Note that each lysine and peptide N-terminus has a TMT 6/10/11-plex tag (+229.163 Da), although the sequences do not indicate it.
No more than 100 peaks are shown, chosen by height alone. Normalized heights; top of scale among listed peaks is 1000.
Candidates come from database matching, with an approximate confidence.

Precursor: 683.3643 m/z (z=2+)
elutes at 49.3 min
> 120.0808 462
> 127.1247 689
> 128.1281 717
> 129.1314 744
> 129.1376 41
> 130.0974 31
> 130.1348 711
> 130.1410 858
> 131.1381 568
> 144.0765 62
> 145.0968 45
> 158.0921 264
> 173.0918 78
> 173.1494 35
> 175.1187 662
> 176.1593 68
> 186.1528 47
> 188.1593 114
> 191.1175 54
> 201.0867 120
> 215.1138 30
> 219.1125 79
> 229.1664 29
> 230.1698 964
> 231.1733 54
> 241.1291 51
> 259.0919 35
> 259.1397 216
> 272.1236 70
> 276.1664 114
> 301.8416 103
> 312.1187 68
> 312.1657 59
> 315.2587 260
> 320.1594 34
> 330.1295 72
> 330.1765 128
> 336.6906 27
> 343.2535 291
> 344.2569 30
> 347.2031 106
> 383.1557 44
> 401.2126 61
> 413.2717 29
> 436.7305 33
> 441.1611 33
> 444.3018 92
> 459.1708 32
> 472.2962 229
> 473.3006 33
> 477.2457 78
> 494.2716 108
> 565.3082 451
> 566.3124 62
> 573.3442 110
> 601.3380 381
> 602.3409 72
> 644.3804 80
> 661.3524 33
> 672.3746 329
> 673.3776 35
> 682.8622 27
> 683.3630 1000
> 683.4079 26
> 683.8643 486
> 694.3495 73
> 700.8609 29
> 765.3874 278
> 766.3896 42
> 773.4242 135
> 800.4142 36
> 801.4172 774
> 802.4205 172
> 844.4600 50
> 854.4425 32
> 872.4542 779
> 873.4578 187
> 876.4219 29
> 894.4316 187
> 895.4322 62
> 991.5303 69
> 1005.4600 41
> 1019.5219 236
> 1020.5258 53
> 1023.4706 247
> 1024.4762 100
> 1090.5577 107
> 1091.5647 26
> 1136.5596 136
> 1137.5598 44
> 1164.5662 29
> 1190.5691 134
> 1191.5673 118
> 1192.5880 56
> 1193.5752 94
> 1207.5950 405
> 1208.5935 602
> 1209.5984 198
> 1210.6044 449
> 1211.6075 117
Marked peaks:
p++ 683.3630
cleaved tag 230.1698
reporter 130.1410
b6 872.4542
b5 801.4172
reporter 129.1314
reporter 128.1281
reporter 130.1348
reporter 127.1247
y1 175.1187
reporter 131.1381
p++ isotope 683.8643
imm(F) 120.0808
y5 565.3082
b3 601.3380
b4 672.3746
b1 343.2535
y7 765.3874
y1-NH3 158.0921
a1 315.2587
y9 1023.4706
b7 1019.5219
b2 472.2962
y2-NH3 259.1397
y8 894.4316
b6 isotope 873.4578
b5 isotope 802.4205
a5 773.4242
y3-NH3 330.1765
EA internal 201.0867
y2 276.1664
a3 573.3442
y4 494.2716
b8 1090.5577
y3 347.2031
y9 isotope 1024.4762
a2 444.3018
a4 644.3804
AF internal 219.1125
y4-NH3 477.2457
AT internal 173.0918
y6 694.3495
EEA internal 330.1295
b3 isotope 602.3409
AEA internal 272.1236
a7 991.5303
EEA-H2O internal 312.1187
y8 isotope 895.4322
y5 isotope 566.3124
cleaved tag isotope 231.1733
AF-CO internal 191.1175
b7 isotope 1020.5258
a6 844.4600
AT-CO internal 145.0968
y7 isotope 766.3896
reporter 129.1376
y9-H2O 1005.4600
b4 isotope 673.3776
EE internal 259.0919
FAT internal 320.1594
b2 isotope 473.3006
b6-H2O 854.4425
EEAE internal 459.1708
b1 isotope 344.2569
y8-H2O 876.4219
b8 isotope 1091.5647
Likeliest peptide: LEEAEAFATR
Probability correct: 0.99
PTMs: only the fixed ones | Precursor error: +0.1 ppm | Bonds covered: 9 of 9 | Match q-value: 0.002 | From protein: Paramyosin (A0A286QYA2) | Residues: 720-729 | Precursor neutral mass: 1364.714 Da

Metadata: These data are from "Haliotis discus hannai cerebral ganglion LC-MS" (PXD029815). Derived from Haliotis discus hannai. Sample details: run type: fraction series; material: cerebral ganglion; time of day: 00:00 (group D) and 12:00 (group L) mixed in TMT set. The enzyme used for digestion was trypsin. Peptides were fragmented with HCD and the spectra were recorded on LTQ FT.